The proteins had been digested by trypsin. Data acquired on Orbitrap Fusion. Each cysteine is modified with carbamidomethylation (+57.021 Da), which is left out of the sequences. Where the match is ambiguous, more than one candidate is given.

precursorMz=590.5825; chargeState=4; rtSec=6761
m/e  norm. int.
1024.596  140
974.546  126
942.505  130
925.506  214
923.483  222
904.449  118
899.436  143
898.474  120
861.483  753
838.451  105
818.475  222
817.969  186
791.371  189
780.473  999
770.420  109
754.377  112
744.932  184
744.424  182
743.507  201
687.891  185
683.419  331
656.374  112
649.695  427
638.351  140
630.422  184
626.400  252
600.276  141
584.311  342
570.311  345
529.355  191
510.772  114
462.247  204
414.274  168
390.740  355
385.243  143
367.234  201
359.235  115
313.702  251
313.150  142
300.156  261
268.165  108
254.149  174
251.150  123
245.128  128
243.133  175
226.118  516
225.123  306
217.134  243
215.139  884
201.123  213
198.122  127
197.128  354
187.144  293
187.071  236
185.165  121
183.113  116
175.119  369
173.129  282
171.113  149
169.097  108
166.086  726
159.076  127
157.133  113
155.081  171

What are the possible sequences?
#1 ELGLPQSFIGRHPFPGPGLAIR: secure, 99%

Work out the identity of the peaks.
155.08	int PG
171.11	int LG
175.12	y1
198.12	int PQ-CO
215.14	a2
217.13	int PF-CO
225.12	b2-H2O
226.12	int PQ
243.13	b2
245.13	int PF
268.17	int GLP
300.16	b3
313.15	int PQS
313.70	y6++
359.24	y3
390.74	y8++
626.40	y6
638.35	b6
649.70	y18+++
683.42	y7
687.89	y13++
744.42	y14++
744.93	y14++ 13C
780.47	y8
817.97	y15++
818.48	y15++ 13C
861.48	y16++
925.51	y17++
1024.60	y10

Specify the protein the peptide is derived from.
GMP synthase [glutamine-hydrolyzing] (guaA, Q5LRL6, Ruegeria pomeroyi), residues 384 to 405.

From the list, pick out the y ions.
y1, y3, y6, y7, y8, y10, y13, y14, y15, y16, y17 and y18.

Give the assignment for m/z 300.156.
m/z 300.156 = b3; the first 3 residues (ELG), charge 1+.